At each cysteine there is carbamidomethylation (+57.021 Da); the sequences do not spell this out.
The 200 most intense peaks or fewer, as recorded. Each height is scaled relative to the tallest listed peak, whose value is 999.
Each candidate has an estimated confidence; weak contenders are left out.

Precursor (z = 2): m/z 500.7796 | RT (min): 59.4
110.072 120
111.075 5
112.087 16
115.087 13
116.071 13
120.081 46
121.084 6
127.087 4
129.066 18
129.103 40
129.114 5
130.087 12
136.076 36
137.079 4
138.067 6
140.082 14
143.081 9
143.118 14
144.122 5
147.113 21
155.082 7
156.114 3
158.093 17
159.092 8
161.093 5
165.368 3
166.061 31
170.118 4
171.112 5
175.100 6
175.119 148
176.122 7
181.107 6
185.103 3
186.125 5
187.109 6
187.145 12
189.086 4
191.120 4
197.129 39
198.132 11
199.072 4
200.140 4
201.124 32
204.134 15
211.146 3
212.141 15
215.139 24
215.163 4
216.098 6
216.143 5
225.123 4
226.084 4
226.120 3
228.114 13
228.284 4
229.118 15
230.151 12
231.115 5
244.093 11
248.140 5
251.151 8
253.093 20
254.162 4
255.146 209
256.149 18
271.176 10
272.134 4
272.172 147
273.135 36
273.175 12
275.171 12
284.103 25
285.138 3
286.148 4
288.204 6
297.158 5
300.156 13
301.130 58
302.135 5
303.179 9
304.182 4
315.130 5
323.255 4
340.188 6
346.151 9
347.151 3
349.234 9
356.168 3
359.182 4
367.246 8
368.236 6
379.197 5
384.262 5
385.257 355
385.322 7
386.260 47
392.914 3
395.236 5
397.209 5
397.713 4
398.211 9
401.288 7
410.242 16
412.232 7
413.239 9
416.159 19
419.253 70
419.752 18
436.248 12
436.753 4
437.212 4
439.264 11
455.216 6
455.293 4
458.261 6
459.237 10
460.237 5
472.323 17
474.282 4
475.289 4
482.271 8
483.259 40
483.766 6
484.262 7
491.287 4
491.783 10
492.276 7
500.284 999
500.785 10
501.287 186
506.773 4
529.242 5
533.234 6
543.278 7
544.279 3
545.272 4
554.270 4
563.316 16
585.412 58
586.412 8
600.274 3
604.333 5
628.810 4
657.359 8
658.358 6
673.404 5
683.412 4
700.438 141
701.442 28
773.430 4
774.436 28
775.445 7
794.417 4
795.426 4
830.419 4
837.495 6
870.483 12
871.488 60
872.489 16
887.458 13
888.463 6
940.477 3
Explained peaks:
175.119  y1 +R
288.204  y2 +L
401.288  y3 +L
472.323  y4 +A
585.412  y5 +L
700.438  y6 +D
837.495  y7 +H
419.253  y7++
301.130  b2 +YH
416.159  b3 +D
529.242  b4 +L
600.274  b5 +A
158.093  y1-NH3
271.176  y2-NH3
384.262  y3-NH3
683.412  y6-NH3
410.242  y7-H2O++
273.135  a2
491.783  parent-H2O++
492.276  parent-NH3++
500.785  parent++
300.156  internal DLA
413.239  internal DLAL
110.072  imm(H)
112.087  imm(R-NH3)
129.114  imm(R)
136.076  imm(Y)
111.075  imm(H) iso1
137.079  imm(Y) iso1
176.122  y1 iso1
302.135  b2 iso1
419.752  y7++ iso1
586.412  y5 iso1
701.442  y6 iso1
Proposed peptide: YHDLALLR
Assignment confidence: very likely
Other possibilities: n/a
PTMs: none; Calculated mass: 999.5502 Da; Error: -5.5 ppm; Cleavages seen: 7 of 7; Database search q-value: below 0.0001; Neutral mass: 999.545 Da; Order not fixed by the main ion series: none

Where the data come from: The sample was taken from Bombyx mori. Sample conditions: material: whole animal; time: pupa, day 3 post-pupation; stage: pupa. Enzyme used for proteolysis: trypsin. Acquired on Orbitrap Exploris 480 with HCD.